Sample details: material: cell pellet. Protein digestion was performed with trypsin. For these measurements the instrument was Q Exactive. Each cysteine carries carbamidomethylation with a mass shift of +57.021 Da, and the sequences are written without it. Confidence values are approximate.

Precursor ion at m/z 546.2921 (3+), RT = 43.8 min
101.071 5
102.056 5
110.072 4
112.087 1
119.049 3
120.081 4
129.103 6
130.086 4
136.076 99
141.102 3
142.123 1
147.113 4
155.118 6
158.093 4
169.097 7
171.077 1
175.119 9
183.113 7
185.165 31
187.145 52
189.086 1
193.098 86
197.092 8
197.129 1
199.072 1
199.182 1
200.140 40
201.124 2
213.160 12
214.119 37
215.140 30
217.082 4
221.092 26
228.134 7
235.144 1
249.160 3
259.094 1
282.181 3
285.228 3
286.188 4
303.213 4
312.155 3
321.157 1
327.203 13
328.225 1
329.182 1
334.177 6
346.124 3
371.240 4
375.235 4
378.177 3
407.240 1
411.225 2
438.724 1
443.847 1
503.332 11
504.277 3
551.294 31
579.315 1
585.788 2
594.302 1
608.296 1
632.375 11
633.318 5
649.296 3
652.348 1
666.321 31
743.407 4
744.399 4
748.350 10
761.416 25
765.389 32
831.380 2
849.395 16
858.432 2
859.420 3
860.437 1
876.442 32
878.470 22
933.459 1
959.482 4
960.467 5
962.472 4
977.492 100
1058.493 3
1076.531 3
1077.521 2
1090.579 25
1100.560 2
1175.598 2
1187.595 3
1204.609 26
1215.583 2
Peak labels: 147.113 = y1 +K, 303.213 = y2 +R, 503.332 = y4 +SL, 632.375 = y5 +E, 438.724 = y7^2 +DE, 977.492 = y8 +T, 1090.579 = y9 +I, 1204.609 = y10 +N, 652.348 = y11^2 +V, 221.092 = b2 +GY, 334.177 = b3 +I, 761.416 = b7, 876.442 = b8 +D, 129.103 = y1-H2O, 130.086 = y1-NH3, 286.188 = y2-NH3, 200.140 = y3-NH3^2, 959.482 = y8-H2O, 960.467 = y8-NH3, 1187.595 = y10-NH3, 594.302 = y10-NH3^2, 743.407 = b7-H2O, 744.399 = b7-NH3, 858.432 = b8-H2O, 859.420 = b8-NH3, 193.098 = a2, 183.113 = SL-H2O internal, 185.165 = IV-CO internal, 187.145 = IT-CO internal, 189.086 = TD-CO internal, 197.129 = IT-H2O internal, 199.072 = TD-H2O internal, 201.124 = SL internal, 213.160 = IV internal, 214.119 = VN internal, 215.140 = IT internal, 217.082 = TD internal, 228.134 = NI internal, 259.094 = EE internal, 327.203 = IVN internal, 329.182 = NIT internal, 346.124 = TDE internal, 102.056 = imm. E, 112.087 = imm. R-NH3, 136.076 = imm. Y
Sequences that fit:
- GYIVNITDEESLRK: 99%
Elemental formula: C71H117N19O25
Monoisotopic mass: 1635.8468 Da
Mass error: +4.7 ppm
Matched intensity: 74%
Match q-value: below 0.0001
Protein match: RCK C-terminal domain-containing protein (HMPREF9195_01505, A0AA87NL42)
Precursor neutral mass: 1635.854 Da
Residues whose order the peaks leave open: G1-Y2, S11-L12